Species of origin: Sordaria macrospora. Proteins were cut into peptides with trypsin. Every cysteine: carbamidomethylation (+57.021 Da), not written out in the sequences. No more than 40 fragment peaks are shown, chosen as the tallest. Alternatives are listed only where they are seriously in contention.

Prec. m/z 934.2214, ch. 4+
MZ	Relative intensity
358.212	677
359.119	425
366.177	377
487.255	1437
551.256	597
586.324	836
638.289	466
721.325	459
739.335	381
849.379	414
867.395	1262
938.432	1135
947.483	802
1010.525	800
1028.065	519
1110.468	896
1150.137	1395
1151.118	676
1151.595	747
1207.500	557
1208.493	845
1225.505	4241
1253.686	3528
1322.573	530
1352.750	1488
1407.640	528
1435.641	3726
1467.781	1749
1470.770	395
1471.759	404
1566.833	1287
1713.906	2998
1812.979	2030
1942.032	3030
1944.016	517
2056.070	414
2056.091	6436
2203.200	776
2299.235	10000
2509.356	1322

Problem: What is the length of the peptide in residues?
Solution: Residue count: 34.

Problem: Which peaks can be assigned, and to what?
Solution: y11 = 1253.686, y12 = 1352.750, y13 = 1467.781, y14 = 1566.833, y15 = 1713.906, y16 = 1812.979, y17 = 1942.032, y18++ = 1028.065, y20 = 2299.235, y22 = 2509.356, b3 = 366.177, b5 = 551.256, b6 = 638.289, b7 = 739.335, b8 = 867.395, b9 = 938.432, b11 = 1110.468, b12 = 1225.505, b13 = 1322.573, b14 = 1435.641, b7-H2O = 721.325, b8-H2O = 849.379, b12-H2O = 1207.500, b12-NH3 = 1208.493, a14 = 1407.640, internal-LPF = 358.212, internal-AGDD = 359.119, internal-PFIE = 487.255, internal-PFIEV = 586.324

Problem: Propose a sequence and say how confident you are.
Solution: DLHANSTQAGDDPLPFIEVFVDVPLAEAEKRDPK
Posterior probability: 0.99
Other possibilities: -